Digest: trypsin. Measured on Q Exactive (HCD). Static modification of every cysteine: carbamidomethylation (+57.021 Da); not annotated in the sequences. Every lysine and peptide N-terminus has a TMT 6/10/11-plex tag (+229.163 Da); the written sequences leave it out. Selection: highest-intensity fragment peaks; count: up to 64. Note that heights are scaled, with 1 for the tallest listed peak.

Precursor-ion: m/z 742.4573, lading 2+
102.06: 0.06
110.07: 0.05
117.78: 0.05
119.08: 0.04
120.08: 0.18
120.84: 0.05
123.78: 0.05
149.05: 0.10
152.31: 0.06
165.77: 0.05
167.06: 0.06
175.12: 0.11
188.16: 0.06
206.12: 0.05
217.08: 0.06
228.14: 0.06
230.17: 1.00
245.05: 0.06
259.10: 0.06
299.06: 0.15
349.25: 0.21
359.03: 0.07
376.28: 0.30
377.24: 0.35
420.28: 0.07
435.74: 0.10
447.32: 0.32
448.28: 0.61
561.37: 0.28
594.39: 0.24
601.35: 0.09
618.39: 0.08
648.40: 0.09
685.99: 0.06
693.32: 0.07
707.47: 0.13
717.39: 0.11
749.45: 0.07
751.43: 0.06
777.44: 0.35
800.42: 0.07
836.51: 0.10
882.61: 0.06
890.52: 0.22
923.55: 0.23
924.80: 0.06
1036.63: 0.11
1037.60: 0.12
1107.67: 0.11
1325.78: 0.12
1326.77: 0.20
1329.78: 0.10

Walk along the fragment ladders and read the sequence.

Charge 2+ and m/z 742.4573 put the neutral mass of the precursor at 1482.900 Da.

y series, read from the C-terminus, beginning at water plus a proton (19.018):
y1 376.28: +357.26 = K(+229.16)
y2 447.32: +71.04 = A
y3 594.39: +147.07 = F
y4 707.47: +113.08 = L/I
y5 836.51: +129.04 = E
y6 923.55: +87.04 = S
y7 1036.63: +113.08 = L/I
y8 1107.67: +71.04 = A
What is left from the last y ion to MH+: 376.24 = F with the terminal +229.16

Here is the b series, read from the N-terminus and starting from a proton (1.007):
b1 377.24: +376.23 = F with the terminal +229.16
b2 448.28: +71.04 = A
b3 561.37: +113.09 = L/I
b4 648.40: +87.03 = S
b5 777.44: +129.04 = E
b6 890.52: +113.08 = L/I
b7 1037.60: +147.08 = F
Mass difference, last b ion to MH+ minus H2O: 428.30 = a gap that could be A + K(+229.16)

Peptide: FAISELFAK | calculated mass: 1482.885 Da. The steps do not tell L from I, so the letters chosen there are not shown by the ladders.

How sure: 0.99
Interpreted peaks: 102.06 is immonium E | 120.08 is immonium F | 217.08 is SE internal | 230.17 is whole tag | 349.25 is a1 | 376.28 is y1 | 377.24 is b1 | 420.28 is a2 | 447.32 is y2 | 448.28 is b2 | 561.37 is b3 | 594.39 is y3 | 648.40 is b4 | 707.47 is y4 | 749.45 is a5 | 777.44 is b5 | 836.51 is y5 | 890.52 is b6 | 923.55 is y6 | 1036.63 is y7 | 1037.60 is b7 | 1107.67 is y8